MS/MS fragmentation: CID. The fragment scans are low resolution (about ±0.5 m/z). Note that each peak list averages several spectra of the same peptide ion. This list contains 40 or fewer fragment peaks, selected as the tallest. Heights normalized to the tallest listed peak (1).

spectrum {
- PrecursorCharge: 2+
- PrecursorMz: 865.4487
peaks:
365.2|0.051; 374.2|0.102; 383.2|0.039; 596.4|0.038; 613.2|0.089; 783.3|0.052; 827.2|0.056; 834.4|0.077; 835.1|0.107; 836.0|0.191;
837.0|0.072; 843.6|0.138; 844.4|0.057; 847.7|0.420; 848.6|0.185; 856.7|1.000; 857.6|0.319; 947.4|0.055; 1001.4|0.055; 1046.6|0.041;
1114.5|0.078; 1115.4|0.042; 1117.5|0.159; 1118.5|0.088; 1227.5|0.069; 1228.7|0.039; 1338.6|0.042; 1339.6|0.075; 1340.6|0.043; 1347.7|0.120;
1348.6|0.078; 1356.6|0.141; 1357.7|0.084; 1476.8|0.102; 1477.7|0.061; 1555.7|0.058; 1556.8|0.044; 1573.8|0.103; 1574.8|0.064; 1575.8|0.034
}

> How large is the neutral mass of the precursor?
Neutral mass: 1728.883 Da; formula: (m/z − 1.00728) × 2.

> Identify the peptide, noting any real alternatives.
RPETEAVSMLLEQAR
Estimated confidence: 0.99

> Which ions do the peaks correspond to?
[(365.2, "b3-18"), (374.2, "y3"), (383.2, "b3"), (596.4, "b5-17"), (613.2, "b5"), (783.3, "b7"), (856.7, "precursor-18^2"), (947.4, "y8"), (1001.4, "b9"), (1046.6, "y9"), (1114.5, "b10"), (1115.4, "b10 13C"), (1117.5, "y10"), (1118.5, "y10 13C"), (1227.5, "b11"), (1338.6, "b12-18"), (1339.6, "b12-17"), (1340.6, "b12-17 13C"), (1347.7, "y12"), (1348.6, "y12 13C"), (1356.6, "b12"), (1357.7, "b12 13C"), (1476.8, "y13"), (1477.7, "y13 13C"), (1573.8, "y14"), (1574.8, "y14 13C")]